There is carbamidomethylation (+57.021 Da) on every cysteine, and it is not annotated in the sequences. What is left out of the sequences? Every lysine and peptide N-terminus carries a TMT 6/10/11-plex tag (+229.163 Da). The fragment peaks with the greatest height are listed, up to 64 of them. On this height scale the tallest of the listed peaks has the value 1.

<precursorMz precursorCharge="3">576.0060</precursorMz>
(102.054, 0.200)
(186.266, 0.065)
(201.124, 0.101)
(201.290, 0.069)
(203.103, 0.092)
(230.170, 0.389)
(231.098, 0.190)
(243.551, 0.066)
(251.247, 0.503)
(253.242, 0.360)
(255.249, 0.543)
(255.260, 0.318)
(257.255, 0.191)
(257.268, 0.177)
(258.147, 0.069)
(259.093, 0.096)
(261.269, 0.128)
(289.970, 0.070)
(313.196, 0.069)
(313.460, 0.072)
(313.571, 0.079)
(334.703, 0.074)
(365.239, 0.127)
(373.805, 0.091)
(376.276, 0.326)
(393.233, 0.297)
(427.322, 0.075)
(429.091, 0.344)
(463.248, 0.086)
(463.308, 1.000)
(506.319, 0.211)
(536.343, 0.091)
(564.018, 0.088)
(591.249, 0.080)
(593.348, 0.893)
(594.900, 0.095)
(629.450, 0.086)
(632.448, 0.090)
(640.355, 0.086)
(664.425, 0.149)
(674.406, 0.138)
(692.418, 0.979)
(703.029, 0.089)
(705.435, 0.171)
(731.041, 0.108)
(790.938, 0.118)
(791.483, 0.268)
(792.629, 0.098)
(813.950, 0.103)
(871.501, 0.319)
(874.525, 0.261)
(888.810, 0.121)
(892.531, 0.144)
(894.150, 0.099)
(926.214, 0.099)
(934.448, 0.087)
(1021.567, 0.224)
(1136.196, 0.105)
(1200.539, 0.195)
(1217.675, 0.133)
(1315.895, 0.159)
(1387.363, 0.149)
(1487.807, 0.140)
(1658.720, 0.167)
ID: YLSVVTEEISK
Confidence: high
PTMs: only the fixed ones
Formula: C73[13C]8H134N14[15N]2O24
Precursor error: -0.2 ppm
Bond coverage: 9 of 10
From protein: Lectin, mannose-binding, 1 (A0A3Q2E995)
Position in protein: 357-367
Species: Cyprinodon variegatus
Stretches of unproven order: E8-I9
Fragment assignments:
102.054: immonium E
230.170: cleaved tag
365.239: a1
376.276: y1
393.233: b1
463.308: y2
506.319: b2
593.348: b3
664.425: a4
674.406: b4-H2O
692.418: b4
705.435: y4
791.483: b5
874.525: b6-H2O
892.531: b6
1021.567: b7

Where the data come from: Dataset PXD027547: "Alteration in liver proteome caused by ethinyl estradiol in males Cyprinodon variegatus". Derived from Cyprinodon variegatus. Recorded for this sample: run type: fraction series; material: liver; sex: male; TMT mix: 5 ethinyl estradiol 100 ng/L pools and 5 solvent control (DMSO) pools; time: 7 days exposure. Protein cleavage by trypsin. Recorded on LTQ Orbitrap Elite.